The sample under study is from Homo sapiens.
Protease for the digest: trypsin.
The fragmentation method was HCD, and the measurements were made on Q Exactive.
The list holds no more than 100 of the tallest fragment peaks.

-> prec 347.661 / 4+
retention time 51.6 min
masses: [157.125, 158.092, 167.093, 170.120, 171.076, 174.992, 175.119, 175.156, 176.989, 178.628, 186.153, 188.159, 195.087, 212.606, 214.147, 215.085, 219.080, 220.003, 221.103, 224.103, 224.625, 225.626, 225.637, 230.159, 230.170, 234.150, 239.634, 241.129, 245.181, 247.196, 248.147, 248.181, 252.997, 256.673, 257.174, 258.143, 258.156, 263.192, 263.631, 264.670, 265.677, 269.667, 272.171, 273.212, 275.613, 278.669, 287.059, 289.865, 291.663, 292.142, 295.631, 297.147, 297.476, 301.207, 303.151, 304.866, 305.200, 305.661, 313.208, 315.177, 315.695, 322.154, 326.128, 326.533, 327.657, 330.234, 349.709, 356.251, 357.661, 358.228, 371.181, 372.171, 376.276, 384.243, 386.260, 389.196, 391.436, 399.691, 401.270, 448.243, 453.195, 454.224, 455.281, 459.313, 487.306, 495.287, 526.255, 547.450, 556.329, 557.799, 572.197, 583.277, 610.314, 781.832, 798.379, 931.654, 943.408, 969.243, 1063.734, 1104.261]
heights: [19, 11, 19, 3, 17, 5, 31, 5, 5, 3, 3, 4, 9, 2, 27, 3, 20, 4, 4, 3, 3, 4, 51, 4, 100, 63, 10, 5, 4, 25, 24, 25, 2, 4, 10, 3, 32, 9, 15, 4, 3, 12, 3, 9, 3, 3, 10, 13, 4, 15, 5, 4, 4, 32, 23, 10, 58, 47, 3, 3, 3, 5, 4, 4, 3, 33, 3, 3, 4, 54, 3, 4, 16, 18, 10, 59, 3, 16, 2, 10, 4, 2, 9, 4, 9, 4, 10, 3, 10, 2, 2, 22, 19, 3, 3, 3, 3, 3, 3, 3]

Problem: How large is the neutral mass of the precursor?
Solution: Take the m/z, subtract 1.00728, multiply what remains by 4, and you get 1386.615 Da.

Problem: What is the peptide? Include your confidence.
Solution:
- (tmt)-QHDMGHMM(ox)R [0.90]
- (tmt)-QHDMGHM(ox)MR [0.05]
The fragments leave the site open.

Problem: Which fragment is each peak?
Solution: 230.170 is whole tag; 389.196 is y(3)-CH4SO; 358.228 is b(1); 305.661 is b(3) 2+; 330.234 is a(1); 258.156 is y(2)-CH4SO; 175.119 is y(1); 248.147 is b(2) 2+; 583.277 is y(5)-CH4SO; 610.314 is b(3); 399.691 is b(5) 2+; 263.631 is y(4)-CH4SO 2+; 158.092 is y(1)-NH3; 239.634 is b(2)-NH3 2+; 526.255 is y(4)-CH4SO; 295.631 is y(4) 2+; 322.154 is y(2); 495.287 is b(2); 297.147 is b(3)-NH3 2+; 326.128 is int MGH; 453.195 is y(3); 798.379 is b(5); 371.181 is b(4) 2+

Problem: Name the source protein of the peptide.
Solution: Fibronectin (FN1, P02751), residues 487 to 495.

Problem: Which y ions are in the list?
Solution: y1, y2, y3 and y4.